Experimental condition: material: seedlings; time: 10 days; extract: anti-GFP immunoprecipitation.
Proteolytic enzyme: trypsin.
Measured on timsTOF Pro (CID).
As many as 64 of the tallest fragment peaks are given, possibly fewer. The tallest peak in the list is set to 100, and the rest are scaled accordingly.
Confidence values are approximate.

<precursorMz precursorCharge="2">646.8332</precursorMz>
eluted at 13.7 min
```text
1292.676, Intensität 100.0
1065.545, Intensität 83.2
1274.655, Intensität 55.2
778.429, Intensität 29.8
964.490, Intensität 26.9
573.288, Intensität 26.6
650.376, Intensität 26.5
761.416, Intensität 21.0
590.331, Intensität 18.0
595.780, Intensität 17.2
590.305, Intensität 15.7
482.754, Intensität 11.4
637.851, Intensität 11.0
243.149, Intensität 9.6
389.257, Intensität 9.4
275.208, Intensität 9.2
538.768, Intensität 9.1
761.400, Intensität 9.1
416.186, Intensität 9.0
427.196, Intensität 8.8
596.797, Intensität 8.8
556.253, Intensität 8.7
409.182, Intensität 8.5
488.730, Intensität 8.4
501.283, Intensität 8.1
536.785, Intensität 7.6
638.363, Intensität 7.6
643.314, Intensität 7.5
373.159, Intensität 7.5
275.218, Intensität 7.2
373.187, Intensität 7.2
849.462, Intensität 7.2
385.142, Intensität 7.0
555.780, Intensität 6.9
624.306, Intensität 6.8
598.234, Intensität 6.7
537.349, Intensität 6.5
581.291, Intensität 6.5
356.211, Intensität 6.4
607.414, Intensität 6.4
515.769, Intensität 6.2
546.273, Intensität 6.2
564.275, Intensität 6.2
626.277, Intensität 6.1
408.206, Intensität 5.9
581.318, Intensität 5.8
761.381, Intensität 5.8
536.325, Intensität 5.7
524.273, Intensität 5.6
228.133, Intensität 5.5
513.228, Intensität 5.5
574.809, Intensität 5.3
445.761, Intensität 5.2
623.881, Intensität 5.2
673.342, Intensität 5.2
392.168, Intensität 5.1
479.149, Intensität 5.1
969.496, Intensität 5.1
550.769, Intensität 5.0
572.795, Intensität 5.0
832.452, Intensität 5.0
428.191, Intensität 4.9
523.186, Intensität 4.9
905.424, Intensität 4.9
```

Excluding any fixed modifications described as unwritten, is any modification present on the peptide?
No.

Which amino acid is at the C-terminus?
K, lysine.

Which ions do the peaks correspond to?
- y(2) +KK, 275.208
- y(3) +N, 389.257
- y(4) +F, 536.325
- y(5) +N, 650.376
- y(6) +Q, 778.429
- y(7) +A, 849.462
- y(8) +D, 964.490
- y(8) 2+, 482.754
- y(9) +T, 1065.545
- y(10) 2+ +N, 590.305
- b(2) +LN, 228.133
- b(6), 643.314
- y(6)-NH3, 761.400
- y(7)-NH3, 832.452
- y(9)-H2O 2+, 524.273
- y(10)-H2O 2+, 581.291
- b(6)-NH3, 626.277
- p, 1292.676

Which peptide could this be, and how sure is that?
1) LNTDAQNFNKK	99%